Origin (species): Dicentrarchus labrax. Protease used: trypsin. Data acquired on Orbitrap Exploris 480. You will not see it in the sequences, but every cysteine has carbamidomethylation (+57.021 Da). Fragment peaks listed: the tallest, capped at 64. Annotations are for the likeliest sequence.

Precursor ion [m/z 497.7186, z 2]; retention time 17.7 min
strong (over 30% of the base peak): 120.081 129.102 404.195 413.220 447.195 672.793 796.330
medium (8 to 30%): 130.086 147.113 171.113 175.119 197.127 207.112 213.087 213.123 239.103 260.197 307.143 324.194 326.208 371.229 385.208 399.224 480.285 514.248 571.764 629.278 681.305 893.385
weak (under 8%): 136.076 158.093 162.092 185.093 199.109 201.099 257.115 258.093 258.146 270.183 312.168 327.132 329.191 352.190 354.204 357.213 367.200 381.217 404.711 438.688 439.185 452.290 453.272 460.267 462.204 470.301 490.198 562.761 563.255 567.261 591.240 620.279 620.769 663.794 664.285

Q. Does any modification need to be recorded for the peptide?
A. None.

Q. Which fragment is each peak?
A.
147.113	y1 +K
307.143	y2 +C
404.195	y3 +P
567.261	y4 +Y
681.305	y5 +N
796.330	y6 +D
893.385	y7 +P
447.195	y7++
199.109	b2 +TP
591.240	b5 +DNY
129.102	y1-H2O
130.086	y1-NH3
664.285	y5-NH3
438.688	y7-NH3++
171.113	a2
327.132	internal-PDN
136.076	imm. Y

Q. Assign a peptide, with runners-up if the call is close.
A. TPDNYPCK
Confidence: 99%
Also possible: nothing close

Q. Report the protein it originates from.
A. Plasminogen (plg, A0A8C4EPU0), residues 310 to 317.

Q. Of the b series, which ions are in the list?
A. b2 and b5.

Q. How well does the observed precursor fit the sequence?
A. The expected m/z is 497.7186, making the error +0.1 ppm.